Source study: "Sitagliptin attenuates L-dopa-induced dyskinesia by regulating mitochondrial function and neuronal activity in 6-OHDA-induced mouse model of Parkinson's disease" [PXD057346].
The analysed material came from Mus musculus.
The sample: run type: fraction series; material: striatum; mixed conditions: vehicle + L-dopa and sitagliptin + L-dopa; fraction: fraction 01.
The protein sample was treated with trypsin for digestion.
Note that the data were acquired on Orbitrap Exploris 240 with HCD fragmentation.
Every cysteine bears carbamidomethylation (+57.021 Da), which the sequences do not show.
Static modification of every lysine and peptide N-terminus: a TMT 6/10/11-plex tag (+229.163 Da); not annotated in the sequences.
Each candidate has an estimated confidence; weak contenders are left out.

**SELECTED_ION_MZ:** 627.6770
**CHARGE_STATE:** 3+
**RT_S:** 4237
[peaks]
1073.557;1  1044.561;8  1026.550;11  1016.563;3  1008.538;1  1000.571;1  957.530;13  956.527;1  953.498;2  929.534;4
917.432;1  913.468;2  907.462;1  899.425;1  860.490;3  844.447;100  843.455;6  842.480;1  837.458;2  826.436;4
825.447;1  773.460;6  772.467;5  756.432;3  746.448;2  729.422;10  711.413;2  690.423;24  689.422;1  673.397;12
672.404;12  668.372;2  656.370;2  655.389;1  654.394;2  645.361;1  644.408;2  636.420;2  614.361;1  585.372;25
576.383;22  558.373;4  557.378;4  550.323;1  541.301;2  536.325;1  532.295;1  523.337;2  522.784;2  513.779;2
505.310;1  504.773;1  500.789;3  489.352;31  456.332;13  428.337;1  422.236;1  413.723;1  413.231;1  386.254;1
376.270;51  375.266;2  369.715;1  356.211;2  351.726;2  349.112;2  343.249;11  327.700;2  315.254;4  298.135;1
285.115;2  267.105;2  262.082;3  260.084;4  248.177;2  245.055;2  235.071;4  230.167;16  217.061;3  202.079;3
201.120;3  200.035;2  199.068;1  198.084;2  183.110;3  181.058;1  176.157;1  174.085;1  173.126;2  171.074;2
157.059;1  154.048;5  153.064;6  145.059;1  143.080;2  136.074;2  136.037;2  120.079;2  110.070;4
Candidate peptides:
* LLESGDLSM[Oxidation]NSIK, 99%
Chemical formula: C75[13C]8H143N17[15N]2O27S; Calculated mass: 1880.0331 Da; Error: -12.7 ppm; Share of listed intensity explained: 80%; From protein: AP-3 complex subunit delta-1 (Ap3d1, O54774); Protein's organism: Mus musculus; Residues whose order the peaks leave open: none
Annotation: internal-SG (145.059), internal-LS-CO (173.126), internal-NS-CO (174.085), internal-LS-H2O (183.110), internal-LS (201.120), internal-NS (202.079), internal-SM[Oxidation]-H2O (217.061), tag ion (230.167), internal-SM[Oxidation] (235.071), internal-SGD (260.084), internal-M[Oxidation]N (262.082), a1+ (315.254), b1+ (343.249), internal-SM[Oxidation]N (349.112), y1+ (376.270), a2+ (428.337), b2+ (456.332), y2+ (489.352), a3+ (557.378), y3-H2O+ (558.373), y3+ (576.383), b3+ (585.372), a4+ (644.408), b4-H2O+ (654.394), b4+ (672.404), y4-NH3+ (673.397), y4+ (690.423), b5-H2O+ (711.413), b5+ (729.422), y5-CH4SO+ (773.460), b6-H2O+ (826.436), y5+ (837.458), b6+ (844.447), y6-CH4SO+ (860.490), y6-NH3+ (907.462), a7+ (929.534), b7+ (957.530), a8+ (1016.563), b8-H2O+ (1026.550), b8+ (1044.561)